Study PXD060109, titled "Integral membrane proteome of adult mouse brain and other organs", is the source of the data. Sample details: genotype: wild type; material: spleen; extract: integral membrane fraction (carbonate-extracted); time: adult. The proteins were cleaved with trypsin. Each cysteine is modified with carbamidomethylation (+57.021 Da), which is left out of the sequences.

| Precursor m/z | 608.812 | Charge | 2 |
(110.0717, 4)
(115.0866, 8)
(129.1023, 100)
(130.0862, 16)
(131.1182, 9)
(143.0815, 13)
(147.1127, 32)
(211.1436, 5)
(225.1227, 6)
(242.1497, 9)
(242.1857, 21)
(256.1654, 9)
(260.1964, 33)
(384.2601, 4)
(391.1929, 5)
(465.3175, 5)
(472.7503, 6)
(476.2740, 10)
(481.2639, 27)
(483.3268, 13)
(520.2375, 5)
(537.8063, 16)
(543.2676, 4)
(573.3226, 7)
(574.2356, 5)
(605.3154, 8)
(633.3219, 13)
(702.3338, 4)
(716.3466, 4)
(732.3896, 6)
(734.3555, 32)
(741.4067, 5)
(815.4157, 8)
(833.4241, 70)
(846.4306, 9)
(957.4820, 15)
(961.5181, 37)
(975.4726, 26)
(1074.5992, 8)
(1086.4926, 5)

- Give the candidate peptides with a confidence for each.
    LQENVIESER [99%]

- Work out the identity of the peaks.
  y3 391.1929, y4 520.2375, y5 633.3219, y6 732.3896, y7 846.4306, y8 975.4726, b2 242.1497, y9-H2O^2 543.2676, b2-NH3 225.1227

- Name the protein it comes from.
  Ferroportin (Slc40a1, Q9JHI9), residues 479 to 488.

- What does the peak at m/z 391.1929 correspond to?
  The peak at m/z 391.1929 is the ion y3, which here means the last 3 residues (SER), charge 1+.